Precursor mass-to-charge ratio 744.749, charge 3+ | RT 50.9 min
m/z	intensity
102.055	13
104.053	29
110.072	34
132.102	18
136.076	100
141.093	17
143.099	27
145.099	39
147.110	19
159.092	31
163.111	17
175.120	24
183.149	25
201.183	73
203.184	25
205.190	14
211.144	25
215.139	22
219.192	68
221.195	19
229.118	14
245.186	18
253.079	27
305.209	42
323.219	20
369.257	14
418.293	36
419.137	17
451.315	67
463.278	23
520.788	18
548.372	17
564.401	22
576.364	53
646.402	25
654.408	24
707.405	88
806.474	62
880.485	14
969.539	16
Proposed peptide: (+304.21)-GTLMVYNEDK(+304.21)VELL (prob. 0.99)
Chemical formula: C86[13C]14H166N22[15N]2O30S
Monoisotopic mass: 2231.2333 Da
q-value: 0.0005
From protein: SRCR domain-containing protein (C7M84_019444, A0A423SER2)
Residues: 562-575
Organism: Penaeus vannamei
Observed mass: 2231.225 Da
Termini: one end was not made by the enzyme
Stretches of unproven order: G1-T2, N7-K10, V11-E12
What each peak is: {"y1": 132.102, "y2": 245.186, "b2": 463.278, "b3": 576.364, "b4": 707.405, "b5": 806.474, "b6": 969.539, "b10^2": 880.485, "a3": 548.372, "imm. E": 102.055, "imm. M": 104.053, "imm. Y": 136.076}

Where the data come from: Sample source (organism): Penaeus vannamei. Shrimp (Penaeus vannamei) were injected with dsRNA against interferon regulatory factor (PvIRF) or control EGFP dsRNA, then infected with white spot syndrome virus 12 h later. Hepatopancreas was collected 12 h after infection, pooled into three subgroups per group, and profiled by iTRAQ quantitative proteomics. Experimental condition: material: hepatopancreas; treatment: white spot syndrome virus infection; time: 12 h post infection. The peptides come from proteins digested with trypsin. Which instrument? Q Exactive HF.